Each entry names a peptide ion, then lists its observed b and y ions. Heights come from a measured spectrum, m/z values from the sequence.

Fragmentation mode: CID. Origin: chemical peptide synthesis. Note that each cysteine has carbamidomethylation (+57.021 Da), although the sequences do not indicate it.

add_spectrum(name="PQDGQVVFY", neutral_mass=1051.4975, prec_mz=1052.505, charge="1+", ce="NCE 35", mz_values=[341.146, 398.167, 526.226, 527.286, 625.294, 655.345, 712.366, 724.362, 827.393, 871.431], intensity_values=[30, 10, 46, 2, 76, 4, 2, 100, 2, 92], label=["b3", "b4", "b5", "y4", "b6", "y5", "y6", "b7", "y7", "b8"])

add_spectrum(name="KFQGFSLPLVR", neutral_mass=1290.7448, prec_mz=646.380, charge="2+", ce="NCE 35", mz_values=[274.187, 276.171, 387.271, 404.229, 404.721, 416.258, 453.248, 461.251, 484.324, 508.798, 582.332, 597.408, 608.319, 684.440, 695.351, 808.435, 831.509, 888.530, 905.488, 1016.589, 1018.572, 1117.641, 1163.657], intensity_values=[2, 19, 9, 7, 2, 1, 2, 4, 52, 2, 11, 20, 14, 52, 4, 17, 28, 100, 2, 74, 6, 11, 58], label=["y2", "b2", "y3", "b3", "b7(2+)", "y7(2+)", "b8(2+)", "b4", "y4", "y9(2+)", "y10(2+)", "y5", "b5", "y6", "b6", "b7", "y7", "y8", "b8", "y9", "b9", "b10", "y10"])

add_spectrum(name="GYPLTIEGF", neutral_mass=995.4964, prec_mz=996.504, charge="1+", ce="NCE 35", mz_values=[352.150, 431.229, 465.234, 532.277, 566.282, 645.361, 774.403, 776.419, 831.425], intensity_values=[1, 1, 1, 8, 7, 24, 26, 100, 17], label=["y3", "b4", "y4", "b5", "y5", "b6", "b7", "y7", "b8"])